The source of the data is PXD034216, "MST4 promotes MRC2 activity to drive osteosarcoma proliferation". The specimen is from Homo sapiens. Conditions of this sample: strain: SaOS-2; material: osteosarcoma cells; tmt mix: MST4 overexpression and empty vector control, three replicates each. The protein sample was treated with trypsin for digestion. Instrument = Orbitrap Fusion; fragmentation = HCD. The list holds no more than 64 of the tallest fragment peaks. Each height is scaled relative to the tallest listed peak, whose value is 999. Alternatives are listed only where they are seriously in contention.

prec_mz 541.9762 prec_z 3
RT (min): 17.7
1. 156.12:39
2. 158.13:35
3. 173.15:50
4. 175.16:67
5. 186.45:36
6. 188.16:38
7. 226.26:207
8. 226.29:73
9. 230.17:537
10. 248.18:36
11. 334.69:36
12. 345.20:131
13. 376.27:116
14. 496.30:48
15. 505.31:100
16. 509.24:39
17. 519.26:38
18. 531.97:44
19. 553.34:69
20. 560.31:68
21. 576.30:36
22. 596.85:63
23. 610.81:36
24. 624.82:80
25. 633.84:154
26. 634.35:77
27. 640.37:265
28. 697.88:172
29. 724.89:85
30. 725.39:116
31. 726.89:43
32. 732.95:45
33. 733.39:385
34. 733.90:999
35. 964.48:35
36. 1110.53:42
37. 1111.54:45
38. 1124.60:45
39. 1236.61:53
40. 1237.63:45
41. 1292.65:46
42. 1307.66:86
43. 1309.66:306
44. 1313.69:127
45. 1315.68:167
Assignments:
m/z 376.27: y1
m/z 505.31: y2
m/z 634.35: y3
m/z 553.34: y6(2+)
m/z 596.85: y7(2+)
m/z 640.37: y8(2+)
m/z 345.20: b1
m/z 519.26: b3
m/z 560.31: b7(2+)
m/z 624.82: b8(2+)
m/z 230.17: cleaved tag
Assignment: [+229.1629]-DSSGGK[+229.1629]EEK[+229.1629] (prob. 99%)
Mods: a TMT 6/10/11-plex tag on the N-terminus, a TMT 6/10/11-plex tag on K6 and a TMT 6/10/11-plex tag on K9; Chemical formula: C60[13C]12H121N14[15N]3O24; Theoretical neutral mass: 1622.9084 Da; Mass error: -1.0 ppm; Explained intensity: 29%; Species: Homo sapiens